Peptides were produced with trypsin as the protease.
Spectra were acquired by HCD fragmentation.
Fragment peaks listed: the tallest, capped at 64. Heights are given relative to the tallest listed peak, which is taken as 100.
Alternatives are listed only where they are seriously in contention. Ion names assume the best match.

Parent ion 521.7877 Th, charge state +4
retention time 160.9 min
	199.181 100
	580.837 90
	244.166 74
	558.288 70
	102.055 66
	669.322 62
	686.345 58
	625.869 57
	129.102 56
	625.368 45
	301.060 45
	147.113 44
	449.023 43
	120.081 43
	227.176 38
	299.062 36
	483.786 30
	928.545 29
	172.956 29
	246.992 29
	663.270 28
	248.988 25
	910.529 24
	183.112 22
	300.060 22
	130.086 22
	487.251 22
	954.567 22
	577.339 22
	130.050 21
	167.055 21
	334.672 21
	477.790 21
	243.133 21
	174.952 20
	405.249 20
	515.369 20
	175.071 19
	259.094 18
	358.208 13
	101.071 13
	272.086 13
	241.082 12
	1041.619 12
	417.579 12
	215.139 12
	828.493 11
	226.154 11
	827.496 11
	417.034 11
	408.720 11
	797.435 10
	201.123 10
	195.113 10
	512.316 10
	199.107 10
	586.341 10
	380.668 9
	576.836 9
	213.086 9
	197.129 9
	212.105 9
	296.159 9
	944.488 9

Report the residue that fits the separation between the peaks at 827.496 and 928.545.
Observed difference: 101.049. Matching residue: threonine (T). Residue mass: 101.048.

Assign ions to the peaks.
101.071  imm. Q
102.055  imm. E
120.081  imm. F
129.102  y1-H2O
130.086  y1-NH3
147.113  y1
197.129  int. LT-H2O
199.181  a2
212.105  int. NP
213.086  int. PD
215.139  int. LT
226.154  y2-H2O
227.176  b2
241.082  int. EE-H2O
243.133  int. LE
244.166  y2
259.094  int. EE
334.672  y6-H2O²⁺
358.208  y3
405.249  b7-H2O²⁺
487.251  y4
512.316  b9-H2O²⁺
558.288  y5
576.836  b10-H2O²⁺
669.322  y6-NH3
686.345  y6
827.496  b7
828.493  b7 M+1
910.529  b8-H2O
928.545  b8

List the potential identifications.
{"LIFKPDLTLEEVQAENPK": "very high, 99%"}

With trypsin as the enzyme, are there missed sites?
Zero missed sites.